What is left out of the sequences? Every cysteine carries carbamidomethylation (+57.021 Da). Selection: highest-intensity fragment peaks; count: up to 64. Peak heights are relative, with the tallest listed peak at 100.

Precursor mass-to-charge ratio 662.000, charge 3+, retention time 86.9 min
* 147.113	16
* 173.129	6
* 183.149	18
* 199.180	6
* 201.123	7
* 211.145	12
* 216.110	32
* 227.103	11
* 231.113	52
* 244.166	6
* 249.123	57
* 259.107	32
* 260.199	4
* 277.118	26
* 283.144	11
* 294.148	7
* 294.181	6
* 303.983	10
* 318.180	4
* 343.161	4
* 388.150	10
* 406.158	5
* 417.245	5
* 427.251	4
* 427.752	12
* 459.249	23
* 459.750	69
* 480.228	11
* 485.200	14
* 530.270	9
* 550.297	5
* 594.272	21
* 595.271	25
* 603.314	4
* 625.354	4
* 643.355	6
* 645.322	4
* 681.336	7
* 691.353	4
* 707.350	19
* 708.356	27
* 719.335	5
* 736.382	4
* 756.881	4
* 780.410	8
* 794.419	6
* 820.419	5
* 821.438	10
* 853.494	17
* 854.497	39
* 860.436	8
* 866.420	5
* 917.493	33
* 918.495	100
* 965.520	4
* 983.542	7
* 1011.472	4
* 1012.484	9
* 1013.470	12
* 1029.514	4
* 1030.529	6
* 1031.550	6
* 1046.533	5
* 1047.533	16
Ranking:
1. LGHELMLCGLDDQELLK (0.90)
Mods: only the fixed ones
Intensity explained: 6%
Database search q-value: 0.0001
Precursor neutral mass: 1982.978 Da
Fragment annotation: 147.113: y1 | 260.199: y2 | 860.436: y7 | 1030.529: y9 | 550.297: b5 | 681.336: b6 | 794.419: b7 | 1011.472: b9
Probable second peptide in the scan: EFEPLLNWM[Oxidation]K [z=2] - 277.118: b2 | 294.148: y2 | 406.158: b3 | 480.228: y3 | 594.272: y4 | 707.350: y5 | 917.493: y7 | 1046.533: y8

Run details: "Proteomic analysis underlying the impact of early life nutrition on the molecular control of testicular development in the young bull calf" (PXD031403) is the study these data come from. Organism: Bos taurus. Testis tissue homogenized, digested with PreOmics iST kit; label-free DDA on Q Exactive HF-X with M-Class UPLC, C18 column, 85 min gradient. Sample details: material: testes parenchyma. Proteolysis: trypsin. Fragmented by HCD.